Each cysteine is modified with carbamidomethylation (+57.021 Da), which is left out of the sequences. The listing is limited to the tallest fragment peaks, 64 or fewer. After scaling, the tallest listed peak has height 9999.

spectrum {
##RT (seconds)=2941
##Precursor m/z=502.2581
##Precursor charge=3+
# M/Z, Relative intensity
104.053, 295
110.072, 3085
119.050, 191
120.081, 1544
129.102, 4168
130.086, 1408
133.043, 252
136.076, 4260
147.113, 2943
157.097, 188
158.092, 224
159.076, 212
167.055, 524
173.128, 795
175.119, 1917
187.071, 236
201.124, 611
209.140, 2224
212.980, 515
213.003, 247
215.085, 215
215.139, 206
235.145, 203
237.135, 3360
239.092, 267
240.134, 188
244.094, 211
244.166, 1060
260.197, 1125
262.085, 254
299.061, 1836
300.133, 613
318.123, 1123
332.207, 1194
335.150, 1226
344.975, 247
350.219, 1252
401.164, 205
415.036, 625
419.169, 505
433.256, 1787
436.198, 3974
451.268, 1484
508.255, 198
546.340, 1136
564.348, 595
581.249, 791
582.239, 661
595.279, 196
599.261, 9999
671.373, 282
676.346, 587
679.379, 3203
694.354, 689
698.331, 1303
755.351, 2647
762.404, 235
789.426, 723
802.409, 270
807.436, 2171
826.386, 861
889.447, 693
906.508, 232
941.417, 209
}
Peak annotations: [(175.119, "y1 +R"), (335.150, "y2 +C"), (436.198, "y3 +T"), (599.261, "y4 +Y"), (300.133, "y4^2+"), (698.331, "y5 +V"), (755.351, "y6 +G"), (826.386, "y7 +A"), (941.417, "y8 +D"), (237.135, "b2 +HV"), (350.219, "b3 +I"), (451.268, "b4 +T"), (564.348, "b5 +I"), (679.379, "b6 +D"), (807.436, "b8 +AG"), (906.508, "b9 +V"), (158.092, "y1-17"), (318.123, "y2-17"), (419.169, "y3-17"), (581.249, "y4-18"), (582.239, "y4-17"), (332.207, "b3-18"), (433.256, "b4-18"), (546.340, "b5-18"), (789.426, "b8-18"), (209.140, "a2"), (129.102, "int(GV-28)"), (157.097, "int(GV)"), (159.076, "int(DA-28)"), (187.071, "int(DA)"), (215.139, "int(IT)"), (244.094, "int(DAG)"), (262.085, "int(TC)"), (110.072, "imm H"), (133.043, "imm C(cam)"), (136.076, "imm Y")]
Possible sequences:
1. HVITIDAGVYTCR - 0.99
Elemental formula: C65H105N19O20S
Calculated mass: 1503.7504 Da
Error: +1.4 ppm
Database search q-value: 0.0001
Source protein: Ig-like domain-containing protein (DPMN_161656, A0A9D4EQ48)
Residues: 93-105
Observed mass: 1503.752 Da

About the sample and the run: The sample was obtained from Dreissena polymorpha. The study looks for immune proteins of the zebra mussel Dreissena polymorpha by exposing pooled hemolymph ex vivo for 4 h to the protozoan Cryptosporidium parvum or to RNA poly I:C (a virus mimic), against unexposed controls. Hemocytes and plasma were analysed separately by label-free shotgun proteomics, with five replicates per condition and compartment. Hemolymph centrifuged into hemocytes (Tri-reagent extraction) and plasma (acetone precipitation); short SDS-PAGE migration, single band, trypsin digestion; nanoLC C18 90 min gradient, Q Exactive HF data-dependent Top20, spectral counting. Protein cleavage by trypsin. Instrument: Q Exactive HF.